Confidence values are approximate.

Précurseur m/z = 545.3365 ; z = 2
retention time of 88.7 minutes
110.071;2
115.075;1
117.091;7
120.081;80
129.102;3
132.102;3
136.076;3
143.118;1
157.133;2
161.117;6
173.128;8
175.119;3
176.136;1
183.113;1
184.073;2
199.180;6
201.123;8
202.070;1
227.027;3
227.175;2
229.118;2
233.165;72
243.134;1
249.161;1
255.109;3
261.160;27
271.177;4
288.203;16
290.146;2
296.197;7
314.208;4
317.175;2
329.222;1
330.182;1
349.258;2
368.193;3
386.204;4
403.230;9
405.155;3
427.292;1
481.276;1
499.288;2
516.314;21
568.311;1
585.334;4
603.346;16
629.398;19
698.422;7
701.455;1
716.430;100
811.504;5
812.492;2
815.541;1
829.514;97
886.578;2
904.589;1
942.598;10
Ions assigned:
132.102: y(1) +L
288.203: y(2) +R
403.230: y(3) +D
516.314: y(4) +I
629.398: y(5) +L
716.430: y(6) +S
829.514: y(7) +L
942.598: y(8) +L
261.160: b(2) +FL
271.177: y(2)-17
386.204: y(3)-17
499.288: y(4)-17
698.422: y(6)-18
811.504: y(7)-18
812.492: y(7)-17
233.165: a(2)
173.128: LS-28 internal
183.113: LS-18 internal
199.180: LL-28 internal
201.123: LS internal
227.175: LL internal
229.118: ID internal
296.197: LLS-18 internal
314.208: LLS internal
427.292: LLSL internal
120.081: imm F
Putative peptide: FLLSLIDRL
Certainty: firm, 99%
Elemental formula: C52H88N12O13
Matched intensity: 86%
Backbone bonds with an ion: 8 of 8
Protein: Prolyl hydroxylase EGLN3 (EGLN3, Q9H6Z9)
Position in protein: 93-101
Taxon: Homo sapiens
Residues the ladder does not order: none

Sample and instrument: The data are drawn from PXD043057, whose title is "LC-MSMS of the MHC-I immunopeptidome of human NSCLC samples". This sample is of Homo sapiens origin. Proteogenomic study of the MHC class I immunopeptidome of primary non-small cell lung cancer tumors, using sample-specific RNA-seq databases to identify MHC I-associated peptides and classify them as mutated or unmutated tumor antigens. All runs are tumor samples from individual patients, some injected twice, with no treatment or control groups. Recorded for this sample: material: lung tumor tissue; clinical group: non-small cell lung carcinoma; extract: MHC class I immunoprecipitation (W6/32), eluted peptides. Enzyme field: none; sample not digested. Mass spectrometer used: orbitrap.